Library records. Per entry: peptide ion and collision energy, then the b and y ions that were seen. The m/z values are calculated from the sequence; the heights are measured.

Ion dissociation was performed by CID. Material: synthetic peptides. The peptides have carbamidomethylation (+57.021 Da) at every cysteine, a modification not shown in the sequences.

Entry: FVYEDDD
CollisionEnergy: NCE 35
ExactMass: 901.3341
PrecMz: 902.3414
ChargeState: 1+
msms:
  656.205: 100  # y5
  769.304: 63  # b6
  755.273: 39  # y6
  654.277: 35  # b5
  539.250: 19  # b4
  493.141: 13  # y4
  410.207: 12  # b3
  364.099: 5  # y3

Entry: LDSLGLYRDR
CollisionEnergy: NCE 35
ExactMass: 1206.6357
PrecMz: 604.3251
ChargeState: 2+
msms:
  490.270: 100  # y8^2
  1033.531: 12  # b9
  762.403: 6  # b7
  175.119: 2  # y1
  316.150: 1  # b3
  390.212: 1  # y6^2
  446.754: 1  # y7^2

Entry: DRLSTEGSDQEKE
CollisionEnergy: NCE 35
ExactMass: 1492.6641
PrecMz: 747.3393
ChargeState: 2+
msms:
  1218.523: 100  # b11
  961.422: 87  # b9
  689.826: 84  # y12^2
  702.342: 58  # b6
  1089.481: 40  # b10
  846.395: 22  # b8
  792.337: 20  # y7
  533.257: 14  # y4
  276.155: 13  # y2
  472.251: 11  # b4
  481.215: 11  # b9^2
  573.299: 10  # b5
  759.363: 10  # b7
  1109.459: 9  # y10
  368.161: 7  # y6^2
  1222.543: 7  # y11
  673.813: 6  # b12^2
  1022.427: 6  # y9
  545.244: 5  # b10^2
  272.135: 4  # b2
  555.233: 4  # y10^2
  648.284: 4  # y5
  735.316: 4  # y6
  609.765: 3  # b11^2
  351.674: 2  # b6^2
  405.198: 2  # y3
  921.380: 2  # y8
  1346.618: 1  # b12

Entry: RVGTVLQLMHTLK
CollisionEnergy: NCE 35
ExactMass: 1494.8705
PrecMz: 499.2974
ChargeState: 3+
msms:
  513.314: 100  # b5
  742.428: 66  # y6
  629.344: 57  # y5
  626.398: 46  # b6
  754.457: 37  # b7
  618.848: 29  # b11^2
  870.487: 28  # y7
  492.289: 22  # y8^2
  568.324: 20  # b10^2
  675.390: 20  # b12^2
  371.718: 17  # y6^2
  313.703: 15  # b6^2
  435.747: 14  # y7^2
  414.246: 13  # b4
  361.245: 12  # y3
  434.274: 11  # b8^2
  377.732: 10  # b7^2
  867.541: 9  # b8
  315.176: 7  # y5^2
  260.197: 5  # y2
  998.582: 5  # b9
  249.655: 4  # y4^2
  147.113: 3  # y1
  670.392: 3  # y12^2
  983.571: 3  # y8
  620.858: 2  # y11^2
  257.161: 1  # b5^2
  592.347: 1  # y10^2

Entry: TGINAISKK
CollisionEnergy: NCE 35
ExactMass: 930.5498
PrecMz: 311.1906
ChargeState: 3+
msms:
  415.758: 100  # y8^2
  387.248: 62  # y7^2
  362.240: 45  # y3
  457.241: 20  # b5
  330.706: 19  # y6^2
  272.160: 15  # b3
  159.076: 12  # b2
  475.324: 7  # y4
  147.113: 6  # y1
  238.166: 6  # y4^2
  386.203: 4  # b4
  546.361: 4  # y5
  273.684: 3  # y5^2
  181.624: 2  # y3^2
  275.208: 2  # y2
  393.229: 1  # b8^2

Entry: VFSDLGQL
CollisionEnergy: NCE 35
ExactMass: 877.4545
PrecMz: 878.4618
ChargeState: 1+
msms:
  747.367: 100  # b7
  562.287: 28  # b5
  619.309: 21  # b6
  632.325: 18  # y6
  545.293: 8  # y5
  430.266: 6  # y4
  449.203: 4  # b4
  779.393: 2  # y7
  317.182: 1  # y3

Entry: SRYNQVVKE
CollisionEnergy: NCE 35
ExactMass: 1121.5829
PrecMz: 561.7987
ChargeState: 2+
msms:
  847.442: 100  # b7
  748.374: 36  # b6
  276.155: 20  # y2
  375.224: 13  # y3
  649.305: 8  # b5
  521.247: 6  # b4
  975.537: 6  # b8
  488.272: 5  # b8^2
  518.283: 4  # y8^2
  424.225: 3  # b7^2
  474.292: 3  # y4
  244.140: 2  # b2
  325.156: 2  # b5^2
  407.204: 2  # b3
  879.457: 2  # y7
  440.232: 1  # y7^2

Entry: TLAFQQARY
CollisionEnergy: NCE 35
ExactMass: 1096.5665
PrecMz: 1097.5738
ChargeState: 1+
msms:
  916.500: 100  # b8
  883.442: 15  # y7
  338.182: 12  # y2
  760.399: 12  # b7
  812.405: 12  # y6
  996.526: 12  # y8
  433.245: 8  # b4
  537.278: 8  # y4
  561.303: 8  # b5
  665.337: 8  # y5
  689.362: 8  # b6
  409.219: 4  # y3

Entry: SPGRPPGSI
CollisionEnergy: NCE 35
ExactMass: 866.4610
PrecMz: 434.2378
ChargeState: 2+
msms:
  390.722: 100  # y8^2
  683.383: 58  # y7
  470.261: 41  # y5
  398.215: 39  # b4
  368.690: 23  # b8^2
  185.092: 13  # b2
  736.374: 9  # b8
  649.342: 7  # b7
  219.134: 5  # y2
  626.362: 4  # y6
  342.195: 3  # y7^2
  373.208: 3  # y4
  780.436: 3  # y8
  132.102: 2  # y1
  242.114: 2  # b3
  495.267: 2  # b5
  325.174: 1  # b7^2

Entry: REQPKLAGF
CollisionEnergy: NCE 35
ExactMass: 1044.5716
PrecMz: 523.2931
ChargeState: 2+
msms:
  414.210: 100  # b3
  639.357: 70  # b5
  412.243: 58  # b7^2
  752.441: 52  # b6
  376.724: 44  # b6^2
  632.377: 26  # y6
  223.108: 22  # y2
  166.086: 17  # y1
  440.754: 16  # b8^2
  286.151: 12  # b2
  294.145: 11  # y3
  823.478: 11  # b7
  407.229: 10  # y4
  511.262: 10  # b4
  880.500: 6  # b8
  320.182: 4  # b5^2
  535.324: 3  # y5
  380.721: 2  # y7^2
  760.435: 2  # y7
  445.243: 1  # y8^2
  889.478: 1  # y8

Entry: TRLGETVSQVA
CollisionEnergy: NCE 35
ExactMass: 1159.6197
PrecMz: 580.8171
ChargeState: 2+
msms:
  536.293: 100  # b10^2
  757.420: 24  # b7
  972.511: 24  # b9
  486.759: 22  # b9^2
  404.214: 8  # y4
  557.304: 7  # b5
  844.452: 5  # b8
  903.478: 5  # y9
  189.123: 3  # y2
  604.330: 3  # y6
  658.352: 3  # b6
  258.156: 2  # b2
  317.182: 2  # y3
  428.262: 2  # b4
  503.282: 2  # y5

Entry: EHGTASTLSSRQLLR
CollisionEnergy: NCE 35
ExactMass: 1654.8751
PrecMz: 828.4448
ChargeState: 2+
msms:
  763.924: 100  # y14^2
  797.379: 12  # b8
  695.394: 8  # y13^2
  1481.771: 8  # b14
  741.389: 5  # b14^2
  529.346: 3  # y4
  666.883: 3  # y12^2
  1127.544: 3  # b11
  267.109: 2  # b2
  616.359: 2  # y11^2
  684.295: 2  # b7
  685.447: 2  # y5
  772.479: 2  # y6
  972.595: 2  # y8
  496.215: 1  # b5
  583.247: 1  # b6
  859.511: 1  # y7
  1368.687: 1  # b13

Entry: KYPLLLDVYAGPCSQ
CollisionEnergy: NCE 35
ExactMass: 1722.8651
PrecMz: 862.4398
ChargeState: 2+
msms:
  1176.666: 100  # b10
  782.314: 99  # y7
  942.566: 88  # b8
  1105.629: 77  # b9
  548.213: 69  # y5
  619.250: 64  # y6
  728.471: 62  # b6
  789.405: 57  # b14^2
  996.409: 45  # y9
  1432.714: 41  # y13
  1233.688: 38  # b11
  843.497: 37  # b7
  491.192: 36  # y4
  1109.493: 32  # y10
  615.386: 22  # b5
  881.382: 20  # y8
  1222.577: 17  # y11
  1490.771: 16  # b13
  1577.803: 12  # b14
  745.889: 11  # b13^2
  502.302: 10  # b4
  292.166: 7  # b2
  617.348: 5  # b11^2
  394.139: 4  # y3
  553.318: 3  # b9^2
  588.837: 3  # b10^2
  1335.661: 3  # y12
  389.218: 2  # b3
  471.787: 2  # b8^2
  1330.741: 2  # b12
  1595.777: 2  # y14
  422.252: 1  # b7^2